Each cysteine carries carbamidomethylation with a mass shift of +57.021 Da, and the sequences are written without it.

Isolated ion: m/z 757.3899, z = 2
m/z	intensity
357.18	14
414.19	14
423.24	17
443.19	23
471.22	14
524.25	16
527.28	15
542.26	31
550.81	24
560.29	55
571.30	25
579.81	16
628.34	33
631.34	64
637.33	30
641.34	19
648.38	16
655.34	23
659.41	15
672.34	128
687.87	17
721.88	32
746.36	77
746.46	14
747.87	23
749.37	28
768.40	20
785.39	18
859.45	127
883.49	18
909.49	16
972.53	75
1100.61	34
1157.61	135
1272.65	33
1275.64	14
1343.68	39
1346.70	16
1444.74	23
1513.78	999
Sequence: AVADGQLLDAHFTR
Conf.: 0.99
Molecular formula: C66H104N20O21 | Matched intensity: 41% | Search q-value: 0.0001 | Observed mass: 1512.765 Da
Annotated peaks: b4+ = 357.18; b5+ = 414.19; y3+ = 423.24; b6-H2O+ = 524.25; b6+ = 542.26; y9++ = 550.81; y4+ = 560.29; y5+ = 631.34; b7-H2O+ = 637.33; b7+ = 655.34; y12++ = 672.34; y13++ = 721.88; y6+ = 746.36; y7+ = 859.45; y8+ = 972.53; y9+ = 1100.61; y10+ = 1157.61; y11+ = 1272.65; y12+ = 1343.68

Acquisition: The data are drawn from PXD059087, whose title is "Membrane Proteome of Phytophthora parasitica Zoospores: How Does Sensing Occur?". Origin (species): Phytophthora nicotianae. Sample details: material: zoospore flagella membrane fraction; time: zoospore stage; medium: V8 liquid medium, then 2% water agar for 7 days, zoospores released in water; extract: membrane-enriched (Mem-PER), SDS-PAGE gel band in-gel tryptic digest. Digestion enzyme: trypsin. MS instrument: timsTOF Pro.